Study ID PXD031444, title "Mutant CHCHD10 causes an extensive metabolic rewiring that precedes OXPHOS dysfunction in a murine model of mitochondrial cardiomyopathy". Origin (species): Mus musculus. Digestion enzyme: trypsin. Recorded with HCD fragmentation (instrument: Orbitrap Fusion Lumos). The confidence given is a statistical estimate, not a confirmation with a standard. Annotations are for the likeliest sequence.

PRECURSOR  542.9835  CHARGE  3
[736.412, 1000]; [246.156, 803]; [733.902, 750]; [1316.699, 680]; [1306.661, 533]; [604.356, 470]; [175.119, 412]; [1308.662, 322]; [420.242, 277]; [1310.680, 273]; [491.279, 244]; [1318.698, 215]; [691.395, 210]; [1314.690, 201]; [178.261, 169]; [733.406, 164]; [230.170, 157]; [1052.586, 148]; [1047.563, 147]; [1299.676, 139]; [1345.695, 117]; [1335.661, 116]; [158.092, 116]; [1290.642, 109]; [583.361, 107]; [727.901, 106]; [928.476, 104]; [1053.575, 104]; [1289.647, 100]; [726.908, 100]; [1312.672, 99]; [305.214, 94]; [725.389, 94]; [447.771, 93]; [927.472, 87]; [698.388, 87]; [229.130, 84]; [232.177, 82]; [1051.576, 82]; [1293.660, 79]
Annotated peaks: 175.119 [y1], 246.156 [y2], 447.771 [y5++], 420.242 [b1], 491.279 [b2], 733.406 [b4], 583.361 [b5++], 691.395 [b7++], 726.908 [b8++], 158.092 [y1-NH3], 229.130 [y2-NH3], 305.214 [whole tag]
First choice: [TMTpro]-DALEK[TMTpro]SEAR
How sure: confident
Other possibilities: none
Modified residues: a TMTpro tag on the N-terminus and a TMTpro tag on K5
Calculated monoisotopic mass: 1625.9234 Da
Precursor mass error: +3.2 ppm
Backbone bonds with an ion: 6 of 8
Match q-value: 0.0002
Neutral mass: 1625.929 Da
Residues the ladder does not order: L3-E4, S6-E7